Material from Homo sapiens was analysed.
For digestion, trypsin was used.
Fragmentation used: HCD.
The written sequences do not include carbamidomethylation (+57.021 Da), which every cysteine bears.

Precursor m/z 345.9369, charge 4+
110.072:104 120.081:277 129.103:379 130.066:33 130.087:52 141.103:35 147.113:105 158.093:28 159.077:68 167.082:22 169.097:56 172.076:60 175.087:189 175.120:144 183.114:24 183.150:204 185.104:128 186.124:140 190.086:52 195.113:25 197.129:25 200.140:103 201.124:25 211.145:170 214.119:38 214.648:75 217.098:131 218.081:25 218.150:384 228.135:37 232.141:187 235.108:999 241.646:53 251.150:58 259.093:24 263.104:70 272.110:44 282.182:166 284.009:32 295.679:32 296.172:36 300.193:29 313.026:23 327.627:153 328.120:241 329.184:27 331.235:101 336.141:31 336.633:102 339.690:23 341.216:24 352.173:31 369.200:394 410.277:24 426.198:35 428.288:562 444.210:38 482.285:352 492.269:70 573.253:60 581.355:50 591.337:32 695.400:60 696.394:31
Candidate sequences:
* N(deam)AKEEINVLHGR | 0.99
Theoretical neutral mass: 1379.7157 Da
Cleavages seen: 8 of 11
Protein's organism: Homo sapiens
Ions assigned:
175.120  y1
232.141  y2
369.200  y3
185.104  y3++
482.285  y4
241.646  y4++
581.355  y5
695.400  y6
444.210  b4
573.253  b5
158.093  y1-NH3
352.173  y3-NH3
339.690  y6-NH3++
426.198  b4-H2O
159.077  a2
329.184  internal-AKE
110.072  immonium H